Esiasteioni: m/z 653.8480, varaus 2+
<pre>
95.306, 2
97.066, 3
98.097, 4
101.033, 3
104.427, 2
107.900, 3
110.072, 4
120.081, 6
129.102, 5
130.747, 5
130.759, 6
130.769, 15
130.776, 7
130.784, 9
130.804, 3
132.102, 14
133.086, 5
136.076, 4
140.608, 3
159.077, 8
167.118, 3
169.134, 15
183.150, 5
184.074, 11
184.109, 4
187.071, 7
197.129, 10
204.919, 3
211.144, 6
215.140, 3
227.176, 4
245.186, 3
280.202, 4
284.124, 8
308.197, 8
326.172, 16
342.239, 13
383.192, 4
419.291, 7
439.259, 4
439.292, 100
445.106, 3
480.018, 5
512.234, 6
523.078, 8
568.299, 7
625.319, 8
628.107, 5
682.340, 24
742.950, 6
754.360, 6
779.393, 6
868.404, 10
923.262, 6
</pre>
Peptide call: GEPVELENPPLL (confident)
PTMs: none; Elemental formula: C59H95N13O20; Calculated monoisotopic mass: 1305.6816 Da; Precursor mass error: -0.1 ppm; Bonds covered: 10 of 11; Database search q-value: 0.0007; From protein: TP53-binding protein 1 (TP53BP1, Q12888); Species: Homo sapiens; Residues the ladder does not order: G1-E2
Fragment annotation: 439.29 = y4 | 682.34 = internal PVELEN | 326.17 = internal EPV | 169.13 = internal PV-CO | 132.10 = y1 | 342.24 = y3 | 868.40 = b8 | 197.13 = internal PV | 159.08 = a2 | 625.32 = b6 | 308.20 = internal PPL | 284.12 = b3 | 187.07 = b2 | 568.30 = internal PVELE | 512.23 = b5 | 754.36 = b7 | 211.14 = internal PL | 183.15 = internal PL-CO | 383.19 = b4 | 227.18 = y2-H2O | 245.19 = y2

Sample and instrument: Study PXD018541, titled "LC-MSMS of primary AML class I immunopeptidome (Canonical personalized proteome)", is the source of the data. Organism(s): Homo sapiens. Conditions of this sample: material: leukemic blasts; clinical group: acute myeloid leukemia; extract: MHC class I peptides. The experiment did not involve protease digestion of the sample. Source instrument: Q Exactive HF.